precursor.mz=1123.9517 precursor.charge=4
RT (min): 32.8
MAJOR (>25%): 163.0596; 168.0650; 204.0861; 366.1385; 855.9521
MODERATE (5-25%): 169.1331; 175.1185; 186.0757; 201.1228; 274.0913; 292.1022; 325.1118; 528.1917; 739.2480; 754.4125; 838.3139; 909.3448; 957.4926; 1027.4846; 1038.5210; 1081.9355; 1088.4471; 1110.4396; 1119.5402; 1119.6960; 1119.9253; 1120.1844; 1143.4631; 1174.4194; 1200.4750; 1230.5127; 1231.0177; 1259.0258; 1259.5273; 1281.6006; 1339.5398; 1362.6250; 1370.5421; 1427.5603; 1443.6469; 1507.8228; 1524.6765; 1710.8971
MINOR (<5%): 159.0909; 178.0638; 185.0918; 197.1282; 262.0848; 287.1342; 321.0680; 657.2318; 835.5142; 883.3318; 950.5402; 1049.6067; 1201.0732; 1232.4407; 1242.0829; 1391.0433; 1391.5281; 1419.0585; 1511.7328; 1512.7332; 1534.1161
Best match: DIGC[+57.0215]DQHTSC[+57.0215]PVGQTC[+57.0215]C[+57.0215]PSLGGSWAC[+57.0215]C[+57.0215]QLPH[+57.0215]AVC[+57.0215]C[+57.0215]EDR (30%)
Identified fragments: {"immonium W": 159.09, "y(1)+": 175.12, "a(2)+": 201.12, "y(5)+": 739.25, "y(6)+": 838.31, "y(7)+": 909.34, "y(17)++": 1081.94, "y(18)++": 1110.44, "parent-NH3++++": 1119.70, "b(10)+": 1174.42, "y(9)+": 1200.48, "y(21)++": 1259.03, "y(21)++ isotope": 1259.53, "b(12)+": 1370.54, "y(23)++": 1419.06, "b(13)+": 1427.56}

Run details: Enzymatic digestion was performed using trypsin. The method of fragmentation was HCD.